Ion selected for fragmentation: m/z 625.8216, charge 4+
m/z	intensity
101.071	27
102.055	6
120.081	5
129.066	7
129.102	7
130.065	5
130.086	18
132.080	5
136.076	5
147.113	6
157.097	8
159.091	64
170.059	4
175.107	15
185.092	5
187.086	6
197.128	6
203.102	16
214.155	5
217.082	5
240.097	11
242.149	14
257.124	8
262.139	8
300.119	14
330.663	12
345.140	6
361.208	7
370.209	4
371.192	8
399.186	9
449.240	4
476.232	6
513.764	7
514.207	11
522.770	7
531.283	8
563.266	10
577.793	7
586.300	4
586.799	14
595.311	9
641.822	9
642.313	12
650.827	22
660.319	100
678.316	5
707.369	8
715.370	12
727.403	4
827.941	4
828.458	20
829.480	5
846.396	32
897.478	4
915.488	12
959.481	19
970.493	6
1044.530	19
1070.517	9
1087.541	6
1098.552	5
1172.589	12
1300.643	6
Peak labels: 101.071: immonium Q, 102.055: immonium E, 129.066: GA internal, 129.102: y1-H2O, 130.086: y1-NH3, 147.113: y1, 159.091: immonium W, 175.107: a2, 185.092: b2-H2O, 203.102: b2, 214.155: QL-CO internal, 217.082: SE internal, 242.149: QL internal, 257.124: QQ internal, 262.139: y2, 300.119: PSD internal, 330.663: y6^2+, 345.140: SEQ internal, 361.208: y3, 370.209: QQL internal, 399.186: PSDV internal, 449.240: b9-H2O^2+, 476.232: y4, 513.764: b10-H2O^2+, 522.770: b10^2+, 563.266: y5, 577.793: b11-H2O^2+, 586.799: b11^2+, 641.822: b12-H2O^2+, 642.313: y6-H2O, 650.827: b12^2+, 660.319: y6, 707.369: b13^2+, 715.370: b7, 827.941: b15^2+, 828.458: b8, 846.396: y7, 897.478: b9-H2O, 915.488: b9, 959.481: y8, 1044.530: b10, 1087.541: y9, 1172.589: b11, 1300.643: b12
Interpretation: TTGARVELSEQQLQLWPSDVDK
Probability: 0.99
PTMs: none
Molecular formula: C108H174N30O38
Precursor error: -1.3 ppm
Share of listed intensity explained: 83%
Bonds covered: 16 of 21
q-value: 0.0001
Protein match: 2',3'-cyclic-nucleotide 3'-phosphodiesterase (CNP, P09543)
Taxon: Homo sapiens
Measured neutral mass: 2499.257 Da
Residues whose order the peaks leave open: G3-E7

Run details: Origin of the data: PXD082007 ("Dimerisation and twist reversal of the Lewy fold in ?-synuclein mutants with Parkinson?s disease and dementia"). Organism: Homo sapiens. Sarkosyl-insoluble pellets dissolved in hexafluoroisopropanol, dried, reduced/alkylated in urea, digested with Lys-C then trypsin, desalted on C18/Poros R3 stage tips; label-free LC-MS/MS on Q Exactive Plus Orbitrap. Conditions of this sample: material: brain; extract: sarkosyl-insoluble fraction; method: label-free LC-MS/MS, Q Exactive Plus. Protease: trypsin. Fragmentation type: HCD.